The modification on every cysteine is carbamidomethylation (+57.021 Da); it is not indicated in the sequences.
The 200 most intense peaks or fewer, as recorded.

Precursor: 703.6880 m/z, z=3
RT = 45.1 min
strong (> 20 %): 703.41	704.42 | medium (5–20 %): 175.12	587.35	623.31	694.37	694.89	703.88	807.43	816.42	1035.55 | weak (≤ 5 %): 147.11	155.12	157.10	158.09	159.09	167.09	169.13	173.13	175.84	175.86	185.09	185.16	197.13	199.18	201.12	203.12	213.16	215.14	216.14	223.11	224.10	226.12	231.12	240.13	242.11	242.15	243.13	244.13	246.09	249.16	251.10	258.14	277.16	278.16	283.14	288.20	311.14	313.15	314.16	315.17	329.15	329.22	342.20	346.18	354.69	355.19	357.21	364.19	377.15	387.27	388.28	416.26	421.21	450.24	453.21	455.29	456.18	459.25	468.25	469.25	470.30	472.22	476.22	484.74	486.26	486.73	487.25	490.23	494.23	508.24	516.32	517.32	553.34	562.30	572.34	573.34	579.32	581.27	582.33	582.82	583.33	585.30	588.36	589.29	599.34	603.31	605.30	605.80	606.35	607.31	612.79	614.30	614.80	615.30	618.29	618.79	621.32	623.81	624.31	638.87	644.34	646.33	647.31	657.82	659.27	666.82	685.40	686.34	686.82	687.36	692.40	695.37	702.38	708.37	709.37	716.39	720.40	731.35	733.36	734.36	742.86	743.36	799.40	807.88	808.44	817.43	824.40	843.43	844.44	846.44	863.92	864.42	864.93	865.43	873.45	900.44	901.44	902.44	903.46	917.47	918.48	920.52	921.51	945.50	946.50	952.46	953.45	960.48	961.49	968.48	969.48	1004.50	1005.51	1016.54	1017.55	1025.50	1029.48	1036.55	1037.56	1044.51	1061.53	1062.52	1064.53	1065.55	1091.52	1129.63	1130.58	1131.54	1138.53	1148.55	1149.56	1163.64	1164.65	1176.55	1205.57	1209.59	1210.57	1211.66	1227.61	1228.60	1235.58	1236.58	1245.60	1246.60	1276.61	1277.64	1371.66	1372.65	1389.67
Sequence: LSGVSYIGSPSGSTNDAEVIR, confident, 99%
Mods: none
Monoisotopic mass: 2108.0386 Da
Bonds covered: 17 of 20
Source protein: Bifunctional purine biosynthesis protein ATIC (PSYICH_LOCUS1701, A0A9P0CFK2)
Residues: 555-575
Measured neutral mass: 2108.042 Da
Residues whose order the peaks leave open: L1-S2, S5-Y6, N15-D16
Peak identities: 175.12 y1, 288.20 y2, 387.27 y3, 516.32 y4, 587.35 y5, 816.42 y7, 917.47 y8, 1004.50 y9, 1061.53 y10, 1148.55 y11, 1245.60 y12, 623.31 y12^2, 666.82 y13^2, 1389.67 y14, 201.12 b2, 258.14 b3, 357.21 b4, 607.31 b6, 720.40 b7, 158.09 y1-17, 799.40 y7-17, 900.44 y8-17, 450.24 y8-18^2, 614.30 y12-18^2, 657.82 y13-18^2, 1371.66 y14-18, 686.34 y14-18^2, 686.82 y14-17^2, 742.86 y15-18^2, 824.40 y16-18^2, 240.13 b3-18, 846.44 b9-18, 173.13 a2, 329.22 a4, 579.32 a6, 692.40 a7, 224.10 internal GSP-18, 226.12 internal SGV-18, 242.11 internal GSP, 244.13 internal SGV, 329.15 internal GSPS, 342.20 internal EVI, 346.18 internal SYI-18, 364.19 internal SYI, 421.21 internal SYIG, 388.28 y3 iso1, 517.32 y4 iso1, 588.36 y5 iso1, 623.81 y12^2 iso1, 624.31 y12^2 iso2, 743.36 y15-18^2 iso1, 817.43 y7 iso1, 918.48 y8 iso1, 1005.51 y9 iso1, 1062.52 y10 iso1, 1149.56 y11 iso1, 1246.60 y12 iso1

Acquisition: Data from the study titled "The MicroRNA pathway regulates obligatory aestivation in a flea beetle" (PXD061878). The sample derives from Psylliodes chrysocephalus. Sample details: material: whole body, adult females (pool of 4). For digestion, trypsin was used. Fragmentation was carried out by HCD, with Q Exactive as the instrument.